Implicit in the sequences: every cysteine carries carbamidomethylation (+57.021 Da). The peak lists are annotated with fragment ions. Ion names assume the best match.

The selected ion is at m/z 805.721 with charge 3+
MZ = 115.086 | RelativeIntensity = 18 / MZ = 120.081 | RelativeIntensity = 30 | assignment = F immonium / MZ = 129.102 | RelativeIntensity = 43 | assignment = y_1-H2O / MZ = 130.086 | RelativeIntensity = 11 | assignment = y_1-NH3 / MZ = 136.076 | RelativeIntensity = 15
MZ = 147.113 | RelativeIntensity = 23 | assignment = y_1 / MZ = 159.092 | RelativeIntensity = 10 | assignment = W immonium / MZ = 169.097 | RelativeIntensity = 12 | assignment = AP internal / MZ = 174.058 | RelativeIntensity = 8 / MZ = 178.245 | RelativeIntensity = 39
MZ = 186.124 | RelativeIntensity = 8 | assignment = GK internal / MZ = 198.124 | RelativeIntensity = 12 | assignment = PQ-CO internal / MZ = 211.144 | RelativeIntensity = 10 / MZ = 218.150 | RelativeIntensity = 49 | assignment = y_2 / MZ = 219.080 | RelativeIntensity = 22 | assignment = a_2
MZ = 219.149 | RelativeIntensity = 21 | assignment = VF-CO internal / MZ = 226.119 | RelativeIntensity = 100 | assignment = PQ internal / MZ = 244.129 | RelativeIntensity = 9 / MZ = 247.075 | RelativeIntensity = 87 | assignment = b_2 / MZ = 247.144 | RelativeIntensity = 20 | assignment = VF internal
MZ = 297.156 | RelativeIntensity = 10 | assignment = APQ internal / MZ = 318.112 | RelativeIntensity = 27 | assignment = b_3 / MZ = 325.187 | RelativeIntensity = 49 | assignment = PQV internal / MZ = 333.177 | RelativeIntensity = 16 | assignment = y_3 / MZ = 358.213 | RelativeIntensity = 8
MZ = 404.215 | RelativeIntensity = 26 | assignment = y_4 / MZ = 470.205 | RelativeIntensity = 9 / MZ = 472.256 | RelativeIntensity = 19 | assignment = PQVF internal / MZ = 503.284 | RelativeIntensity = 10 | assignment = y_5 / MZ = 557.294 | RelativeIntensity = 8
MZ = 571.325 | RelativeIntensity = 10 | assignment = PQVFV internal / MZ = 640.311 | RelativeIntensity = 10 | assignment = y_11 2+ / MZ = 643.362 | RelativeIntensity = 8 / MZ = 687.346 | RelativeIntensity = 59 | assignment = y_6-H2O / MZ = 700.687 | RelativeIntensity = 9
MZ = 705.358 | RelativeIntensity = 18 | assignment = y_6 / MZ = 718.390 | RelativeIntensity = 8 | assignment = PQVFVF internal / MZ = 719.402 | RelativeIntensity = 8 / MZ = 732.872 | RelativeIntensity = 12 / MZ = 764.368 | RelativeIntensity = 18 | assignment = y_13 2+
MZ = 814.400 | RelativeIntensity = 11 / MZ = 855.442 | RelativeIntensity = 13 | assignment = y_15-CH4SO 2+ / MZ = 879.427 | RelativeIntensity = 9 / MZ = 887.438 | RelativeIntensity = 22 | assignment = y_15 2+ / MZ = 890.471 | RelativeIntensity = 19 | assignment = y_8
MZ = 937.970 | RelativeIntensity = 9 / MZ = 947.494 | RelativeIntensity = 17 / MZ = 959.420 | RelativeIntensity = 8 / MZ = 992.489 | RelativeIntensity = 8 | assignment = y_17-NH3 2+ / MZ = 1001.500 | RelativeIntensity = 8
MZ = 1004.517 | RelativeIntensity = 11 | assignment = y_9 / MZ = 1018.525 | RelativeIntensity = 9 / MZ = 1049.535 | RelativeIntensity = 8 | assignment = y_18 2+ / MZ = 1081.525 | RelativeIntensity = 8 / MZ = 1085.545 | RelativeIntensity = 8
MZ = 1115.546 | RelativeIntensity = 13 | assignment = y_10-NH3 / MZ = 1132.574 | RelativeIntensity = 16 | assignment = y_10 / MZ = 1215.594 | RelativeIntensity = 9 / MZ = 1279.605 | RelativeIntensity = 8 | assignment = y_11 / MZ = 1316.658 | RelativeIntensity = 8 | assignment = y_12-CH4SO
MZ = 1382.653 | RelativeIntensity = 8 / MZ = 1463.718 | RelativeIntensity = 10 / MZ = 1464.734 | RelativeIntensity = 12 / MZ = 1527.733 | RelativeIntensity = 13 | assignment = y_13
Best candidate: MDAPQVFVFTM[Oxidation]QNGKW[Oxidation]VADAK
Posterior probability: 90%
Share of listed intensity explained: 75%
Bond coverage: 14 of 20
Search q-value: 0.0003

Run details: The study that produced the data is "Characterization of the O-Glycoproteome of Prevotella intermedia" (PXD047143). Species sampled: Prevotella intermedia ATCC 25611 = DSM 20706. Conditions of this sample: strain: ATCC 25611. Digestion was done with trypsin. Which instrument? Orbitrap Fusion Lumos.